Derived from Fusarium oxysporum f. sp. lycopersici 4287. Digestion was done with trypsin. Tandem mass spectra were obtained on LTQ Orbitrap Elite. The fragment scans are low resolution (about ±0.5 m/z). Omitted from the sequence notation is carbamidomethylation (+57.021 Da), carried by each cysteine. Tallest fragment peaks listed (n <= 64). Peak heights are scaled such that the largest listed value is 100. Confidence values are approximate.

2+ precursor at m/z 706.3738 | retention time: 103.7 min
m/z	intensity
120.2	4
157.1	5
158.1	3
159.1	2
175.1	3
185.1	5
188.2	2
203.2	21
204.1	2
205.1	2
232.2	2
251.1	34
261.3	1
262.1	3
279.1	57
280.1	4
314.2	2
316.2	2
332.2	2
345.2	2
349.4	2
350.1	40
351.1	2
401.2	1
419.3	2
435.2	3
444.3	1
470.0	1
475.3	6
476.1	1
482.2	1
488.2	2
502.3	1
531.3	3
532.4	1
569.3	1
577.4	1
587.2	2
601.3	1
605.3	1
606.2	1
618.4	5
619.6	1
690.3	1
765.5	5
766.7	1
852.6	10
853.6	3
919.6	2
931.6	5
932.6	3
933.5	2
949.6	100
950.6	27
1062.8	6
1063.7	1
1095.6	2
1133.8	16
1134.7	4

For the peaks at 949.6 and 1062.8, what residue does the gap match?
Peak-to-peak difference 113.2; matches leucine or isoleucine (L/I), residue mass 113.1.

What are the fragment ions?
175.1,y1 +R
531.3,y5
618.4,y6 +S
765.5,y7 +F
852.6,y8 +S
949.6,y9 +P
475.3,y9^2
1062.8,y10 +L
1133.8,y11 +A
279.1,b2 +FM
350.1,b3 +A
157.1,y1-H2O
931.6,y9-H2O
332.2,b3-H2O
251.1,a2
435.2,a4
351.1,b3 iso1
619.6,y6 iso1
766.7,y7 iso1
1063.7,y10 iso1
1134.7,y11 iso1

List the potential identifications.
FMALPSFSSVLGR
Estimated probability: 99%

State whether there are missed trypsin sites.
No, none.

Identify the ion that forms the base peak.
That's y9 at m/z 949.6, in other words the last 9 residues (PSFSSVLGR), charge 1+.

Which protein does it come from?
L-amino-acid oxidase (FOXG_05815, A0A0J9UXJ2), residues 384 to 396.